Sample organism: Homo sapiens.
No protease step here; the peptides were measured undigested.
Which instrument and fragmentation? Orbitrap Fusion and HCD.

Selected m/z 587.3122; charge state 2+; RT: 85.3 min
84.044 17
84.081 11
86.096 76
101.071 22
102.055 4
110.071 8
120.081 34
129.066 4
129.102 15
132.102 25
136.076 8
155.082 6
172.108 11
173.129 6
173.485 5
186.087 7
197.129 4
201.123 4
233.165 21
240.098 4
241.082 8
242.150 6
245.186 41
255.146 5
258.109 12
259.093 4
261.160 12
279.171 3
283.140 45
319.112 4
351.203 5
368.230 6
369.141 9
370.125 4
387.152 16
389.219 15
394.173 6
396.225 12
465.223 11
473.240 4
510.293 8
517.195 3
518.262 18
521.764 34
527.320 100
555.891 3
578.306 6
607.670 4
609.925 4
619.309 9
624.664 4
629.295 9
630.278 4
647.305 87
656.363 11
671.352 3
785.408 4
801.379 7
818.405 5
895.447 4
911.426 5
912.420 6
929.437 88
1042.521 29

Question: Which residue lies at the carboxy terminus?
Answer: L/I, leucine or isoleucine.

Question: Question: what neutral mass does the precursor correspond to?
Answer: 1172.610 Da [(m/z − 1.00728) × 2].

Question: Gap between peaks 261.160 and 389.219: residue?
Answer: That is a gap of 128.059, so it matches glutamine (Q) (residue mass 128.059).

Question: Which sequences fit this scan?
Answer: FLQEEPGQLL [0.99]

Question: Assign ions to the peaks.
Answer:
Imm-E-H2O: 84.044
Imm-L/I: 86.096
Imm-Q: 101.071
Imm-E: 102.055
Imm-F: 120.081
y1: 132.102
PG internal: 155.082
GQ internal: 186.087
a2: 233.165
QE-H2O internal: 240.098
EE-H2O internal: 241.082
LQ internal: 242.150
y2: 245.186
QE internal: 258.109
EE internal: 259.093
b2: 261.160
PGQ internal: 283.140
QEE-H2O internal: 369.141
QEE internal: 387.152
b3: 389.219
PGQL internal: 396.225
y5-NH3: 510.293
b4: 518.262
y5: 527.320
precursor-H2O 2+: 578.306
a5: 619.309
b5-H2O: 629.295
b5-NH3: 630.278
b5: 647.305
y6: 656.363
y7: 785.408
b7: 801.379
y8-H2O: 895.447
b8-H2O: 911.426
b8: 929.437
b9: 1042.521